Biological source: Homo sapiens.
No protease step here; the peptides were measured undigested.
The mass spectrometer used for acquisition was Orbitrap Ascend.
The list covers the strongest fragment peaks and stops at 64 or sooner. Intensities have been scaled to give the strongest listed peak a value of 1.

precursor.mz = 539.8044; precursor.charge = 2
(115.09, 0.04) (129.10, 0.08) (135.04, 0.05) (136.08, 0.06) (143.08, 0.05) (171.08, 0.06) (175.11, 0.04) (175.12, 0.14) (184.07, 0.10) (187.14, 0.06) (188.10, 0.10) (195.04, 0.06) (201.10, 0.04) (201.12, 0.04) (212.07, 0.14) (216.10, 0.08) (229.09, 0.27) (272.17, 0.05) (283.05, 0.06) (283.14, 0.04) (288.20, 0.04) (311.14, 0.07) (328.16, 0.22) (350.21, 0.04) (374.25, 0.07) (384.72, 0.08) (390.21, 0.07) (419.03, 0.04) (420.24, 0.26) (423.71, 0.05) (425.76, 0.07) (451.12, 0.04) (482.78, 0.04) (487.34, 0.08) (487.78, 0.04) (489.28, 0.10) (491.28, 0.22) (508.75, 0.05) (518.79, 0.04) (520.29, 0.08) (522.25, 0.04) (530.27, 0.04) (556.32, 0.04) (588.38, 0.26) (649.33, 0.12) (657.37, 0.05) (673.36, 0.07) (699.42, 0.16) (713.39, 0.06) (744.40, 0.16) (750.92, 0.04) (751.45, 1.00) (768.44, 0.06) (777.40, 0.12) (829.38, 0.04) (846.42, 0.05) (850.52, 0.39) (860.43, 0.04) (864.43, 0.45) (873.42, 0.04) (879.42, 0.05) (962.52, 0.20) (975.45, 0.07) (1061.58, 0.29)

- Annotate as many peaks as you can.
  y6 (751.45) | y7 (850.52) | b2 (229.09) | y5 (588.38) | b3 (328.16) | b2-NH3 (212.07) | y1 (175.12) | y4 (487.34) | b3-NH3 (311.14) | y7(2+) (425.76) | y3 (374.25) | imm(Y) (136.08) | y8(2+) (482.78) | a2 (201.10)

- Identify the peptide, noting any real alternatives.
  NNVYTIAKR, 99%

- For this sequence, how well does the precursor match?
  The calculated m/z is 539.8038, so the error is +1.1 ppm.